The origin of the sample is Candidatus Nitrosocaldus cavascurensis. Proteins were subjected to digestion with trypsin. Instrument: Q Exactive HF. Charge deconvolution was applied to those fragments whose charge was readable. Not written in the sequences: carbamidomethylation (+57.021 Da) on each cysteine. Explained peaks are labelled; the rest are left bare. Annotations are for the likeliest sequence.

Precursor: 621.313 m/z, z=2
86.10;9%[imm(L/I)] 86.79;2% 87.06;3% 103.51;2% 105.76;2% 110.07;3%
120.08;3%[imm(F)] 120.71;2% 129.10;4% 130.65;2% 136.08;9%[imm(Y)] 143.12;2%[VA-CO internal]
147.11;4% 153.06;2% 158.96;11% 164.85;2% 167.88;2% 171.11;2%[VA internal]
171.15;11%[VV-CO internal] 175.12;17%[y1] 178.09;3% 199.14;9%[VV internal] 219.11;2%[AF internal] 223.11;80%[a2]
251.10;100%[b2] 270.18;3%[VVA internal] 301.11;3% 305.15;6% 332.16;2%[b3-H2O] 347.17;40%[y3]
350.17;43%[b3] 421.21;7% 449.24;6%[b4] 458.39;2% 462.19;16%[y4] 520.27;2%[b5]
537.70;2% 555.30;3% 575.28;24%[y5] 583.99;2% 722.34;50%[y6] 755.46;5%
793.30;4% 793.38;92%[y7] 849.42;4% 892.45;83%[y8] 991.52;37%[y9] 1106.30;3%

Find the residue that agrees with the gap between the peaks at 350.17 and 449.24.
The interval measures 99.07 and matches valine (V), residue mass 99.07.

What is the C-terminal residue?
Arginine (R).

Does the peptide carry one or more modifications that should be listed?
The answer is no.

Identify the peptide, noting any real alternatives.
#1 SYVVAFLDGDR (prob. 0.99)

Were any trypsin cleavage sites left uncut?
None were missed.

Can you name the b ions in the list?
b2, b3, b4 and b5.

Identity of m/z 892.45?
m/z 892.45: y8, the last 8 residues (VAFLDGDR), charge 1+.